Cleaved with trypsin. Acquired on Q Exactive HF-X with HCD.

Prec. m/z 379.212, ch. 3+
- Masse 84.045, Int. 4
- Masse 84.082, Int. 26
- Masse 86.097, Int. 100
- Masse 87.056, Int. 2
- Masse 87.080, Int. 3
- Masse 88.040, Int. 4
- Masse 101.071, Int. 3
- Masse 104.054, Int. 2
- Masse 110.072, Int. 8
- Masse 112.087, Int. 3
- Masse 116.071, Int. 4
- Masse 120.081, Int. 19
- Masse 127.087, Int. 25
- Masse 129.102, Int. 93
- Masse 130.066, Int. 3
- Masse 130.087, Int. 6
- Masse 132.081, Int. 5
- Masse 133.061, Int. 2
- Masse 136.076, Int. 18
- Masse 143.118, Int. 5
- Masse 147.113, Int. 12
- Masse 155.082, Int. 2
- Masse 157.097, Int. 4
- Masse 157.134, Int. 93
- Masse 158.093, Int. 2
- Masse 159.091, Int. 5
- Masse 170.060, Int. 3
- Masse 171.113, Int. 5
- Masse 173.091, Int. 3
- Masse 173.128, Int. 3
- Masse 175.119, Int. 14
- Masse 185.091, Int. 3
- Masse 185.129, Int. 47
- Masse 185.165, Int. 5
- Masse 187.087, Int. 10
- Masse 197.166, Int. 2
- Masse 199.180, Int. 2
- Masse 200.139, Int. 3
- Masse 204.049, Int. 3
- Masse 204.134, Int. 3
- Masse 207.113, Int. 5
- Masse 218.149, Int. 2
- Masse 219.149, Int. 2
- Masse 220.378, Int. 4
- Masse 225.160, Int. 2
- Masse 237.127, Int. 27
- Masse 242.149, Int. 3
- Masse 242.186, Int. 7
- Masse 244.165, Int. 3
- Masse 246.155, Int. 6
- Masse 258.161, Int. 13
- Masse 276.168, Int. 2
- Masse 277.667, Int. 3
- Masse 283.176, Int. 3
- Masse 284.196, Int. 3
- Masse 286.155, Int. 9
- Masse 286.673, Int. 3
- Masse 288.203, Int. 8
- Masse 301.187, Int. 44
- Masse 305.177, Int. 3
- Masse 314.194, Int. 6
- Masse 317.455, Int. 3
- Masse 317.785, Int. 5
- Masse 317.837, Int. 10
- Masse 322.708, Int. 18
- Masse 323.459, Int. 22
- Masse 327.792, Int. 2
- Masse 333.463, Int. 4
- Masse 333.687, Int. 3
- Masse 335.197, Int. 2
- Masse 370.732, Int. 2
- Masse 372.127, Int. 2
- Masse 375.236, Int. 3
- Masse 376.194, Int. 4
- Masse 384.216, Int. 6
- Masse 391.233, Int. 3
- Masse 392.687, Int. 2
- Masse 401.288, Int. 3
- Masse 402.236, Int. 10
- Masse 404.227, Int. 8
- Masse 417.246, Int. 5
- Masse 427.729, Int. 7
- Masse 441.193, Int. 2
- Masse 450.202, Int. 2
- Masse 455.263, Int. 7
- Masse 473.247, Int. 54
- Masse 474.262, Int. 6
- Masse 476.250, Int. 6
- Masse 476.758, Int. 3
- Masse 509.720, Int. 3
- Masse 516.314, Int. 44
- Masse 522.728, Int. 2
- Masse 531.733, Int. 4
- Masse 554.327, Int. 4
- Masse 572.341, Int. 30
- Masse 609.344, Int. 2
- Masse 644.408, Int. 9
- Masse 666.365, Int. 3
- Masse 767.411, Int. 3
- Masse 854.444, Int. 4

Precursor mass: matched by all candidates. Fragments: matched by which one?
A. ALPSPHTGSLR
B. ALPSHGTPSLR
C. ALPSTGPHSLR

Choose C, ALPSTGPHSLR.

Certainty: 99%
Matched peaks:
86.097: Imm-L/I
157.134: a2
185.129: b2
175.119: y1
317.837: y9+++
288.203: y2
110.072: Imm-H
427.729: y8++
476.250: y9++
384.216: y7++
854.444: y8
112.087: Imm-R-NH3
333.687: y6++
305.177: y5++
375.236: y3
767.411: y7
666.365: y6
609.344: y5
158.093: y1-NH3
Probably co-isolated: ALVATPGK (2+, m/z 378.73): y1 147.113, y2 204.134, b3 284.196, y3 301.187, y4 402.236, y6 572.341